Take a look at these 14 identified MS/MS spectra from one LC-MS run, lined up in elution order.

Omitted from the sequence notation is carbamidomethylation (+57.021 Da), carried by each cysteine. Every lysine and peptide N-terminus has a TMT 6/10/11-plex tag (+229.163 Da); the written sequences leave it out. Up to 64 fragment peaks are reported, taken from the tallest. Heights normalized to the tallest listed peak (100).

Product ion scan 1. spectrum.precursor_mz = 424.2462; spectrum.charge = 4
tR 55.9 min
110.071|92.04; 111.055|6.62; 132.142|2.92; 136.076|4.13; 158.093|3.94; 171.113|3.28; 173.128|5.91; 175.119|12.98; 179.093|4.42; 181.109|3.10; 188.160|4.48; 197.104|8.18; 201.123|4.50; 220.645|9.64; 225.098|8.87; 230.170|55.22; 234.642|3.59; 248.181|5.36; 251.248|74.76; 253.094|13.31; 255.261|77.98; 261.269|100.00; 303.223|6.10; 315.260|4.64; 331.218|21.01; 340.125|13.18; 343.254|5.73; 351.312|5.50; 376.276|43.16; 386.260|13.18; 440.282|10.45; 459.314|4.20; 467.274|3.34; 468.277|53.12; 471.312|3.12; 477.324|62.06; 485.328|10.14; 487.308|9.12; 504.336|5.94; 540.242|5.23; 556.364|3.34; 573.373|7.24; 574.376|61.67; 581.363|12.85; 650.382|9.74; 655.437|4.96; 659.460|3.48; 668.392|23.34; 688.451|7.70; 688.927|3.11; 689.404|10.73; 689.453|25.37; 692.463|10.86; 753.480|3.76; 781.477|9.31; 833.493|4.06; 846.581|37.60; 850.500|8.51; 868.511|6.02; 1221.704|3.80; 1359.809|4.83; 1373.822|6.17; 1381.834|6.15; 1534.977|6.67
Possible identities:
* THLSLSHDPTK | 0.99
Peak assignments: 110.071 = imm(H), 477.324 = y2, 574.376 = y3, 230.170 = tag ion, 468.277 = b2, 376.276 = y1, 668.392 = b4, 331.218 = b1, 253.094 = HD internal, 340.125 = SHD internal, 581.363 = b3, 689.404 = y4, 440.282 = a2, 650.382 = b4-H2O, 781.477 = b5, 225.098 = SH internal, 850.500 = b6-H2O, 197.104 = SH-CO internal, 303.223 = a1, 868.511 = b6, 173.128 = LS-CO internal, 201.123 = LS internal, 459.314 = y2-H2O, 753.480 = a5, 234.642 = b2++, 556.364 = y3-H2O

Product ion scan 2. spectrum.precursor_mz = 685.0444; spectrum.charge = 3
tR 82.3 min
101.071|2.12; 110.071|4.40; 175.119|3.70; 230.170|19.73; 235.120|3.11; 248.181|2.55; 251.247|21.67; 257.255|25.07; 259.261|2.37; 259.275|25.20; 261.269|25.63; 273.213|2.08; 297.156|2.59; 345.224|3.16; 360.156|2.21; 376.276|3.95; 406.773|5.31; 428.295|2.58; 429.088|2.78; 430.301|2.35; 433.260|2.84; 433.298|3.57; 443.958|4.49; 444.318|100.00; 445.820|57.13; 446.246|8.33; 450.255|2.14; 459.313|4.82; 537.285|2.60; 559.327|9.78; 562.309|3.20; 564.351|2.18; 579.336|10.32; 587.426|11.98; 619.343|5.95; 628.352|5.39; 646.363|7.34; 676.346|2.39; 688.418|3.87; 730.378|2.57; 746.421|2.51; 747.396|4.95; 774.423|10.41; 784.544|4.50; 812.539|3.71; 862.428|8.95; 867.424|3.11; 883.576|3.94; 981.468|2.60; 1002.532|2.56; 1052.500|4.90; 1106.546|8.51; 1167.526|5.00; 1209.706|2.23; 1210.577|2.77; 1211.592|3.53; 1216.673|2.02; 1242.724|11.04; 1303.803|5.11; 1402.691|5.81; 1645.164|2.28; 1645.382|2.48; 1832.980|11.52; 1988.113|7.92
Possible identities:
* KPQAPFDQCM(ox)K | 0.90
Peak assignments: 230.170 = tag ion, 587.426 = b1, 1242.724 = b7, 862.428 = y5-CH4SO, 1106.546 = y7-CH4SO, 619.343 = y3-CH4SO, 1402.691 = y10-CH4SO, 406.773 = b3++, 459.313 = y2-CH4SO, 784.544 = a3, 376.276 = y1, 883.576 = b4, 812.539 = b3, 564.351 = b6++, 101.071 = imm(Q)
Looks chimeric with: SEISQLDANCQPHGIR (3+, m/z 685.35): 175.119 = y1, 345.224 = y3, 446.246 = b2, 559.327 = b3, 579.336 = y5, 646.363 = b4, 774.423 = b5, 867.424 = y7, 981.468 = y8, 1002.532 = b7, 1052.500 = y9, 1167.526 = y10

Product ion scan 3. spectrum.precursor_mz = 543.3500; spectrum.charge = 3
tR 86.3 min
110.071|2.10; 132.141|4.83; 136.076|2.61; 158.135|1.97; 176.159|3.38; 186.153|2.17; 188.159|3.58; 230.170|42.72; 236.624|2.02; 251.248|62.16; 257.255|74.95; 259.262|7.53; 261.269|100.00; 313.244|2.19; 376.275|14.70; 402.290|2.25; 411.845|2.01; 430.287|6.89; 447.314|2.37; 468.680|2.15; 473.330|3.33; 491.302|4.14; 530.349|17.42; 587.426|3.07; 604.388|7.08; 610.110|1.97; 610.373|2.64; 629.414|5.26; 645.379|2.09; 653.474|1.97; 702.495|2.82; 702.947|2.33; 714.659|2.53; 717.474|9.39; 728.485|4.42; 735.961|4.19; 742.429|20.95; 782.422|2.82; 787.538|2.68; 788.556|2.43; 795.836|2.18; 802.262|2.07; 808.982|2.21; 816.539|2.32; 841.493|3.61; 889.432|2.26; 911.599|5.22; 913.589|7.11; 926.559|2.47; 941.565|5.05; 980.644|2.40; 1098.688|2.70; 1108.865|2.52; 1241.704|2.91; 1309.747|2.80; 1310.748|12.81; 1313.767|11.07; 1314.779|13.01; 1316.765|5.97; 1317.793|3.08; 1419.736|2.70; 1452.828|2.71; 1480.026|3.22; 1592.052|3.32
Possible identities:
* SLKVPDGPK | 0.90
Peak assignments: 230.170 = tag ion, 742.429 = y5, 530.349 = y3, 376.275 = y1, 430.287 = b2, 841.493 = y6, 473.330 = y2, 1098.688 = b6, 787.538 = b3, 402.290 = a2, 645.379 = y4
Looks chimeric with: KQPVIIDK (3+, m/z 543.36): 491.302 = y2, 604.388 = y3, 717.474 = y4, 816.539 = y5, 913.589 = y6

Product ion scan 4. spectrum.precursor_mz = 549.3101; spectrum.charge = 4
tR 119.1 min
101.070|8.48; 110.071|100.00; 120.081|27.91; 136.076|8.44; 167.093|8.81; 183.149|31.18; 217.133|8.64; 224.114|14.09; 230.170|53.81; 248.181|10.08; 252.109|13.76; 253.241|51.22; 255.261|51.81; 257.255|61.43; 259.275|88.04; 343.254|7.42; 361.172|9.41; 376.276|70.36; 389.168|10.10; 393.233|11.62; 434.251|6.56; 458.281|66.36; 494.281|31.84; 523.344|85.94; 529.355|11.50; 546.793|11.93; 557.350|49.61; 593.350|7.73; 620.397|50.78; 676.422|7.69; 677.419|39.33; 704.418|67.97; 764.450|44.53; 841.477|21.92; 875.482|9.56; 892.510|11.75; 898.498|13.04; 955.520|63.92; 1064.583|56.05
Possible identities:
* IDVFHGGHPIQSGPFK | 0.99
Peak assignments: 110.071 = imm(H), 523.344 = y2, 376.276 = y1, 704.418 = b4, 458.281 = b2, 955.520 = b7, 230.170 = tag ion, 620.397 = y3, 557.350 = b3, 764.450 = y5, 677.419 = y4, 120.081 = imm(F), 841.477 = b5, 252.109 = HGG internal, 898.498 = b6, 546.793 = b8++, 892.510 = y6, 529.355 = a3, 389.168 = HGGH internal, 875.482 = y6-NH3, 101.070 = imm(Q), 676.422 = a4, 343.254 = b1

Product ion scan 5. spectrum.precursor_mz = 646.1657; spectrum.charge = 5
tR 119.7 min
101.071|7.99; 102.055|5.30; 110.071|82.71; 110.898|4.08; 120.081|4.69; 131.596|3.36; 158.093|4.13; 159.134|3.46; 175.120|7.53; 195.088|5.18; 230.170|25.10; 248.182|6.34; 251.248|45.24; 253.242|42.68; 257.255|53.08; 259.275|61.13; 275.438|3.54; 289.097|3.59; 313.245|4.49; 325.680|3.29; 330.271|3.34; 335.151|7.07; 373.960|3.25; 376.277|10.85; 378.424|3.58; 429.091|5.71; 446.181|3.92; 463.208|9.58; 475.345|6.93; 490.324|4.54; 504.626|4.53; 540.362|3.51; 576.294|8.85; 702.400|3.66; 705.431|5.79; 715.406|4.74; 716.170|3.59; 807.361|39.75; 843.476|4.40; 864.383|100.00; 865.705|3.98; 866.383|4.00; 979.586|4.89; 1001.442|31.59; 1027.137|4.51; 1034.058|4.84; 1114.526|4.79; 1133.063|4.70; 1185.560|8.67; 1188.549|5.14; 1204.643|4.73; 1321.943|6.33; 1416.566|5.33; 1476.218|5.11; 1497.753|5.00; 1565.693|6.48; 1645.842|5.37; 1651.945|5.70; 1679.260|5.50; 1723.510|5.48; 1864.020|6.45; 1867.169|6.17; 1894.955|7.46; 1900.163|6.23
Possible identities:
* SLKEIGLEQDKIALHGCAIQCR | 0.90
Peak assignments: 864.383 = y7, 110.071 = imm(H), 807.361 = y6, 1001.442 = y8, 230.170 = tag ion, 463.208 = y3, 576.294 = y4, 1185.560 = y10, 101.071 = imm(Q), 175.120 = y1, 335.151 = y2, 102.055 = imm(E), 1114.526 = y9, 158.093 = y1-NH3, 446.181 = y3-NH3, 289.097 = GCA internal

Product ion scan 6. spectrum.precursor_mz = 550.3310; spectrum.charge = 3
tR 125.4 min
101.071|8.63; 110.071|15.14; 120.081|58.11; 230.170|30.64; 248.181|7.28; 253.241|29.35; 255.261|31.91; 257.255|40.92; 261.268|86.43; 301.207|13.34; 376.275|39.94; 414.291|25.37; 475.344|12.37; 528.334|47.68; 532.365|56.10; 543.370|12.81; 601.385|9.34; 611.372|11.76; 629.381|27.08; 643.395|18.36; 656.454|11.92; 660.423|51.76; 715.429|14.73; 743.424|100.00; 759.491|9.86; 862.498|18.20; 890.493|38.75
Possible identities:
* ALNTNFVQGVK | 0.99
Peak assignments: 743.424 = b5, 120.081 = imm(F), 532.365 = y3, 660.423 = y4, 528.334 = b3, 376.275 = y1, 890.493 = b6, 230.170 = tag ion, 629.381 = b4, 414.291 = b2, 643.395 = y4-NH3, 862.498 = a6, 715.429 = a5, 301.207 = b1, 475.344 = y2, 611.372 = b4-H2O, 759.491 = y5, 601.385 = a4, 101.071 = imm(Q)

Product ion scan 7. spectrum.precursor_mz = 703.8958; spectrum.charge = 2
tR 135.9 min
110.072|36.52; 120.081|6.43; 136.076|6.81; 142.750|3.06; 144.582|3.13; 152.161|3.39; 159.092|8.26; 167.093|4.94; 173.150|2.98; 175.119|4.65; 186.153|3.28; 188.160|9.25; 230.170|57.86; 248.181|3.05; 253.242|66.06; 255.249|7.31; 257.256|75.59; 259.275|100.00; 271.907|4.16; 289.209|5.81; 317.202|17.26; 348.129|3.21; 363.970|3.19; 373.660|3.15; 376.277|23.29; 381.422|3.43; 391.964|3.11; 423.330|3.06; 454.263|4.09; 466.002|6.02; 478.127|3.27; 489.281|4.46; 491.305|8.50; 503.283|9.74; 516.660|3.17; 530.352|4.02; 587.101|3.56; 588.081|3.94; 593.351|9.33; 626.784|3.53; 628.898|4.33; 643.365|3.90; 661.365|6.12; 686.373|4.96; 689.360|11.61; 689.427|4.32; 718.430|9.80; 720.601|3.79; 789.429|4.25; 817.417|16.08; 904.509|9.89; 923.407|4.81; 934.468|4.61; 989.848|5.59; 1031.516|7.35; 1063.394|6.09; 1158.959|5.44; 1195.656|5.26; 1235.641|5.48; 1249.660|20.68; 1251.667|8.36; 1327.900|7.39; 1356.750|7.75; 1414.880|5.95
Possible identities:
* SWWQVDK | 0.98
Peak assignments: 230.170 = tag ion, 376.277 = y1, 317.202 = b1, 817.417 = b4, 689.360 = b3, 904.509 = y5, 718.430 = y4, 503.283 = b2, 491.305 = y2, 159.092 = imm(W), 1031.516 = b6, 661.365 = a3, 289.209 = a1, 789.429 = a4

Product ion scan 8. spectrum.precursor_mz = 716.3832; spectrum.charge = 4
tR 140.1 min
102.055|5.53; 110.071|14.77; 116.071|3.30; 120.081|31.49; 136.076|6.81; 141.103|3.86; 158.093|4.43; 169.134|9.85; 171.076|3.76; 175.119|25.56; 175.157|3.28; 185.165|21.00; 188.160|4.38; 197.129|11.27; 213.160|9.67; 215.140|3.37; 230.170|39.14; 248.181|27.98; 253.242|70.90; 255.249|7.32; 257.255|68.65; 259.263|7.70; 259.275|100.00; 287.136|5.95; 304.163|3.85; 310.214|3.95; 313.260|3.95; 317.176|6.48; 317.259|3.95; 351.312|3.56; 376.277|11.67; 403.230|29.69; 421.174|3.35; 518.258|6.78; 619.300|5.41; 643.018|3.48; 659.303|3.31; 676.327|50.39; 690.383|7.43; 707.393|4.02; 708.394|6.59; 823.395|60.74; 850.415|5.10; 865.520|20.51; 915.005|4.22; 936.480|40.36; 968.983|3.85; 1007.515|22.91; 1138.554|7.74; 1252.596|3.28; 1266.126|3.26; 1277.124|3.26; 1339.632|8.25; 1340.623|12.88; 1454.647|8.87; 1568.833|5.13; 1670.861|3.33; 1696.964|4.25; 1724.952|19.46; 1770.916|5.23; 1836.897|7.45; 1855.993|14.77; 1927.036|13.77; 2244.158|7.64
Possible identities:
* KYDWKDSNMALFGTDVER | 0.99
Peak assignments: 823.395 = y7, 676.327 = y6, 936.480 = y8, 230.170 = tag ion, 120.081 = imm(F), 403.230 = y3, 175.119 = y1, 1007.515 = y9, 865.520 = b3, 1724.952 = b8, 1855.993 = b9, 1927.036 = b10, 1454.647 = y13, 1339.632 = y12, 1138.554 = y10, 136.076 = imm(Y), 518.258 = y4, 287.136 = y2-NH3, 102.055 = imm(E), 619.300 = y5, 158.093 = y1-NH3, 1696.964 = a8, 304.163 = y2, 643.018 = b10+++, 421.174 = FGTD internal, 659.303 = y6-NH3, 1252.596 = y11

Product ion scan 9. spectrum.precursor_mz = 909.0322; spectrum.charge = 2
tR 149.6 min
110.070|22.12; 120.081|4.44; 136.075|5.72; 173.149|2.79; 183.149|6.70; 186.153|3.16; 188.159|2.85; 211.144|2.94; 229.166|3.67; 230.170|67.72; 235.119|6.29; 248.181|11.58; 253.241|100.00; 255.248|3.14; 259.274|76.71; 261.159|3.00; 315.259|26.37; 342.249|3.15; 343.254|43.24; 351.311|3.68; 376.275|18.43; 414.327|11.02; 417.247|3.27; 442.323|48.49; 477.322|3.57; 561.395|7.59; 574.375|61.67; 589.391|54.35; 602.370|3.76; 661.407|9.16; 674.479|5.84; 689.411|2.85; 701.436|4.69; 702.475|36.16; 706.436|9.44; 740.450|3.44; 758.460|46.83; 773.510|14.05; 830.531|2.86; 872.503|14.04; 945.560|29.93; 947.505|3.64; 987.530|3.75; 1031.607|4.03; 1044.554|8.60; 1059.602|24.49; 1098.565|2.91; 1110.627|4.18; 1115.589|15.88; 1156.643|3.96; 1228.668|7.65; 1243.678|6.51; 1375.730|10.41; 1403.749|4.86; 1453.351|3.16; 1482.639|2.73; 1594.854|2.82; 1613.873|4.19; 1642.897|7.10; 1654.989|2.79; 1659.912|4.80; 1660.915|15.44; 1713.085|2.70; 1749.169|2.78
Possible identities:
* LVFLAGDNPSPTK | 0.99
Peak assignments: 230.170 = tag ion, 574.375 = y3, 589.391 = b3, 442.323 = b2, 758.460 = y5, 343.254 = b1, 702.475 = b4, 945.560 = b7, 315.259 = a1, 1059.602 = b8, 376.275 = y1, 1115.589 = y9, 773.510 = b5, 872.503 = y6, 414.327 = a2, 1375.730 = y11, 661.407 = y4, 1044.554 = y8, 1228.668 = y10, 561.395 = a3, 1243.678 = b10, 674.479 = a4, 120.081 = imm(F), 1031.607 = a8, 987.530 = y7, 477.322 = y2, 740.450 = y5-H2O, 261.159 = FL internal, 1098.565 = y9-NH3, 830.531 = b6

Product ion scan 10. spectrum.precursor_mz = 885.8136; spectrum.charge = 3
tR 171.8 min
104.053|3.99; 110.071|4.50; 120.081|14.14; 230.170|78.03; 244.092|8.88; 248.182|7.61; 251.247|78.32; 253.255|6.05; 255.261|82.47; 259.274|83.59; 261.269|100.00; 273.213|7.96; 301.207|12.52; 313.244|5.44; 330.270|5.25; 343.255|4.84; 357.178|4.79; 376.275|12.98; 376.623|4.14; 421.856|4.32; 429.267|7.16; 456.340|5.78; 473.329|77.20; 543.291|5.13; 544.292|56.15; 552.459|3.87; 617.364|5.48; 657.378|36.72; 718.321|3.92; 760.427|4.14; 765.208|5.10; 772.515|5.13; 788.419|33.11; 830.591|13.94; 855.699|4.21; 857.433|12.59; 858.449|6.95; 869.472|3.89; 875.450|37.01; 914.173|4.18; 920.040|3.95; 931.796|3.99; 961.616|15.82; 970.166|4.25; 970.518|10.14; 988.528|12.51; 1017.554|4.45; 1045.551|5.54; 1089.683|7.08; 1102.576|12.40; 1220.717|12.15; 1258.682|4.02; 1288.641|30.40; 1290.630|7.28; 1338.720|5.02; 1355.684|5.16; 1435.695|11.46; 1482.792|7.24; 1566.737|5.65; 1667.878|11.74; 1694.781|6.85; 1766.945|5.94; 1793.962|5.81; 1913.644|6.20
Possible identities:
* AQDLMSLGGADFMQMKPK | 0.99
Peak assignments: 230.170 = tag ion, 473.329 = y2, 544.292 = b3, 875.450 = b6, 657.378 = b4, 788.419 = b5, 1288.641 = b11, 961.616 = y4, 120.081 = imm(F), 830.591 = y3, 376.275 = y1, 857.433 = b6-H2O, 301.207 = b1, 988.528 = b7, 1102.576 = b9, 1220.717 = y6, 1667.878 = y11, 1435.695 = b12, 970.518 = b7-H2O, 244.092 = QD internal, 273.213 = a1, 1482.792 = y8, 429.267 = b2, 1089.683 = y5, 1694.781 = b14, 1566.737 = b13, 1045.551 = b8, 617.364 = QMK internal, 357.178 = QDL internal, 1017.554 = a8, 760.427 = a5, 104.053 = imm(M)

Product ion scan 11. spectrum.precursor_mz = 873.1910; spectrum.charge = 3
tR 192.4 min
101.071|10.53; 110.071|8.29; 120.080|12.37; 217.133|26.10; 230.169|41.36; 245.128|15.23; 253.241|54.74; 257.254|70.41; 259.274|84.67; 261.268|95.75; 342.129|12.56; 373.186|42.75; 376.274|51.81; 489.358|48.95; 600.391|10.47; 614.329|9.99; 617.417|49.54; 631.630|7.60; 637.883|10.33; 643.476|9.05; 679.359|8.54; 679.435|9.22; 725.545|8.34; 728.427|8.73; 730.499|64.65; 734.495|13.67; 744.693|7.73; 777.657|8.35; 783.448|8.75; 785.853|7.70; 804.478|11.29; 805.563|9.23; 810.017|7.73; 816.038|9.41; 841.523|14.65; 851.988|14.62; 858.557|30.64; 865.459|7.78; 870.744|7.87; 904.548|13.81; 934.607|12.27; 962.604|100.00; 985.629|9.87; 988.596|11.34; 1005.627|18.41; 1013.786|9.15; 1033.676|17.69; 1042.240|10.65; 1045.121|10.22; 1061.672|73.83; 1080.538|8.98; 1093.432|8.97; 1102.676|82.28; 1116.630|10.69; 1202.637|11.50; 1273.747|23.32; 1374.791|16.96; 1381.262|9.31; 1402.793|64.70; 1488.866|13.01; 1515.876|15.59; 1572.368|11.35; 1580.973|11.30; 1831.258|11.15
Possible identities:
* FKVEVPDELPFQLQIK | 0.99
Peak assignments: 962.604 = b4, 1102.676 = y7, 1061.672 = b5, 1402.793 = b8, 730.499 = y4, 376.274 = y1, 617.417 = y3, 489.358 = y2, 373.186 = PFQ internal, 230.169 = tag ion, 858.557 = y5, 217.133 = PF-CO internal, 1273.747 = b7, 1005.627 = y6, 1033.676 = a5, 1374.791 = a8, 1515.876 = b9, 245.128 = PF internal, 841.523 = y5-NH3, 734.495 = b2, 342.129 = PDE internal, 120.080 = imm(F), 934.607 = a4, 988.596 = y6-NH3, 101.071 = imm(Q), 600.391 = y3-NH3, 614.329 = PFQLQ internal, 805.563 = a3

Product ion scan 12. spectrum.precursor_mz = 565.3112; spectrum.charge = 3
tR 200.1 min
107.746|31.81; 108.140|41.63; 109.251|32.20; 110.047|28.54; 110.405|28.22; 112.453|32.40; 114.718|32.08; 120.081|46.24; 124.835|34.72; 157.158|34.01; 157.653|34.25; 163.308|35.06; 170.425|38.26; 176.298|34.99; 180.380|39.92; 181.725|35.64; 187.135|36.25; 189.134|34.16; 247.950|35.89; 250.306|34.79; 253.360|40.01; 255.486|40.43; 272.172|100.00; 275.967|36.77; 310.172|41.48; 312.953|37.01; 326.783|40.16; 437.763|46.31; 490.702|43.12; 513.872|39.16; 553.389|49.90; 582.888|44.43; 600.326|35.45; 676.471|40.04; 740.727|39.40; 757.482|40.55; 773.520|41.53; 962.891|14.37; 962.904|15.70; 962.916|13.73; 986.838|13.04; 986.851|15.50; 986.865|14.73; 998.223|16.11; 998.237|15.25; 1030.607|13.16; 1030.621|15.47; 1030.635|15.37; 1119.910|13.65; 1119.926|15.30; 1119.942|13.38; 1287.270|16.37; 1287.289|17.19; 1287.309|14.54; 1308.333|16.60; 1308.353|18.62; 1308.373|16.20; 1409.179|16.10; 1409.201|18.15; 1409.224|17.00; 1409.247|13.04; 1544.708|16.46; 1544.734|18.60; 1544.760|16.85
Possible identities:
* LPLFGLM(ox)FEEPR | 0.90
Peak assignments: 272.172 = y2, 553.389 = b3, 120.081 = imm(F), 757.482 = b5

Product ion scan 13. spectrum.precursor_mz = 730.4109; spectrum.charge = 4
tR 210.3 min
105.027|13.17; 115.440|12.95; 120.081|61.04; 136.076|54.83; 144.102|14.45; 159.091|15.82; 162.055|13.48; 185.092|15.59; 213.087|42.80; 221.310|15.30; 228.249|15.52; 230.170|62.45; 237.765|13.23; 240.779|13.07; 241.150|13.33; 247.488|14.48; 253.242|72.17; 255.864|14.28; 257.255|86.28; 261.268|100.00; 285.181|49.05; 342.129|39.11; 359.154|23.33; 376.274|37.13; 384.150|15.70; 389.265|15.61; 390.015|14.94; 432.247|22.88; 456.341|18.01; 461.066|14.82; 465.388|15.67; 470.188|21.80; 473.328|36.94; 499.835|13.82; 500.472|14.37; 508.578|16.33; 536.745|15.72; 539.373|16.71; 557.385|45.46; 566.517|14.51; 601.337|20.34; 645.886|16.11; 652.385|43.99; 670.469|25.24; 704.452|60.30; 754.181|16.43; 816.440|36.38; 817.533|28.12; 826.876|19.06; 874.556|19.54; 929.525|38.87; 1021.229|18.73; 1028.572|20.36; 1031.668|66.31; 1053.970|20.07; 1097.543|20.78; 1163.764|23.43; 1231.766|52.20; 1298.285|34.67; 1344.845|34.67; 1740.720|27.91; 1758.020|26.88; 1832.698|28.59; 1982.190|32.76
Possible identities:
* LLTFLGYDGEMKPETIFEK | 0.90
Peak assignments: 230.170 = tag ion, 120.081 = imm(F), 704.452 = b4, 136.076 = imm(Y), 557.385 = b3, 652.385 = y3, 376.274 = y1, 817.533 = b5, 874.556 = b6, 456.341 = b2, 539.373 = b3-H2O

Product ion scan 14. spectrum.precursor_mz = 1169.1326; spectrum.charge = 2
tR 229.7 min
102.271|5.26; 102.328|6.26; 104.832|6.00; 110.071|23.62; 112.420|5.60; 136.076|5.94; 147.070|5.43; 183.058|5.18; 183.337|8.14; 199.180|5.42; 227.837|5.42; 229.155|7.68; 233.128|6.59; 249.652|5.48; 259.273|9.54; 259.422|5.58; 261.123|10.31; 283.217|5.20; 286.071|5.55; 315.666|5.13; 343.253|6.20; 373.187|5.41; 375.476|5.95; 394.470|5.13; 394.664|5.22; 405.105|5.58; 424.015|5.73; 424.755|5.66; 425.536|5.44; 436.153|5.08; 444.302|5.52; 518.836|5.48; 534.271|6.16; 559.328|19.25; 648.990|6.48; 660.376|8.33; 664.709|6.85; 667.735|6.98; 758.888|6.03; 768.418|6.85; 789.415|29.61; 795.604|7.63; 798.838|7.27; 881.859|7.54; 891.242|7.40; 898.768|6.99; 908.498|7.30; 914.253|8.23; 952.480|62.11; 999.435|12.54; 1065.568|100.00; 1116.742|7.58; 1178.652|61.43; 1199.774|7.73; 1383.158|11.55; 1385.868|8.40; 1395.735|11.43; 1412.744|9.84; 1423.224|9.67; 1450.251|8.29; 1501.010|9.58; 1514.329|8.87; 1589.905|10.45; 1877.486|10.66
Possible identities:
* ITDTEYLIFSPYVSIHPL | 0.99
Peak assignments: 1065.568 = b7, 952.480 = b6, 1178.652 = b8, 789.415 = b5, 110.071 = imm(H), 559.328 = b3, 261.123 = PY internal, 1412.744 = b10, 660.376 = b4, 229.155 = y2, 233.128 = PY-CO internal, 343.253 = b1, 136.076 = imm(Y), 444.302 = b2

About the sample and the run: Sample: Mytilus galloprovincialis. Conditions of this sample: run type: fraction series; material: gills; mixed conditions: control, solvent control (acetone) and TDCPP 10 µg/L at 7 and 28 days; extract: high pH reversed-phase peptide fraction; fraction: fraction 7. Protein cleavage by trypsin. Acquisition was done on LTQ Orbitrap Elite.